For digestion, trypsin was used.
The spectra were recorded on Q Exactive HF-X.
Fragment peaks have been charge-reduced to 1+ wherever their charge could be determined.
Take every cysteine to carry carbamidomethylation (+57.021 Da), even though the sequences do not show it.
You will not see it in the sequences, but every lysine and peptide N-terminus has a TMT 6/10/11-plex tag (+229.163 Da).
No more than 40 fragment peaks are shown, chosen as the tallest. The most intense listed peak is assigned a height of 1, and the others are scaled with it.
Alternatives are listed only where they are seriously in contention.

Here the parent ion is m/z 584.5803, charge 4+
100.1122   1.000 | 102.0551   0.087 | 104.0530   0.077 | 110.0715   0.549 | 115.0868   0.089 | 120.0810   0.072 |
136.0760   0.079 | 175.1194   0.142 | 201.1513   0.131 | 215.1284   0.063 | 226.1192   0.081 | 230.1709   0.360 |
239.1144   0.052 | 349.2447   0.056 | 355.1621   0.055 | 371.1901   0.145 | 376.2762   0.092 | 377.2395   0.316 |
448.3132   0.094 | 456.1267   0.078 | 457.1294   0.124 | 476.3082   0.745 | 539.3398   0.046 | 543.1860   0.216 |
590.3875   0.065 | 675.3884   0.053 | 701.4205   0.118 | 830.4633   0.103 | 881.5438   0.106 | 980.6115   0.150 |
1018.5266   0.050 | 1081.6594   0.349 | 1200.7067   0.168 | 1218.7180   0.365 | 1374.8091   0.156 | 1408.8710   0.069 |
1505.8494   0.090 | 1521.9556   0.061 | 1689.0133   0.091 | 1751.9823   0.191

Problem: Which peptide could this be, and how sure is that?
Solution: FVPQEMGVHTVSVKYR
Chance of being right: 99%
Other contenders: none found

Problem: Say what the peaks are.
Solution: 102.0551 = imm. E | 104.0530 = imm. M | 110.0715 = imm. H | 120.0810 = imm. F | 136.0760 = imm. Y | 175.1194 = y1 | 226.1192 = int PQ | 230.1709 = whole tag | 239.1144 = int HT | 349.2447 = a1 | 355.1621 = int PQE | 377.2395 = b1 | 448.3132 = a2 | 476.3082 = b2 | 701.4205 = b4 | 830.4633 = b5 | 881.5438 = y5 | 980.6115 = y6 | 1018.5266 = b7 | 1081.6594 = y7 | 1200.7067 = y8-H2O | 1218.7180 = y8 | 1374.8091 = y10 | 1505.8494 = y11

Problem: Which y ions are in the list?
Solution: y1, y5, y6, y7, y8, y10 and y11.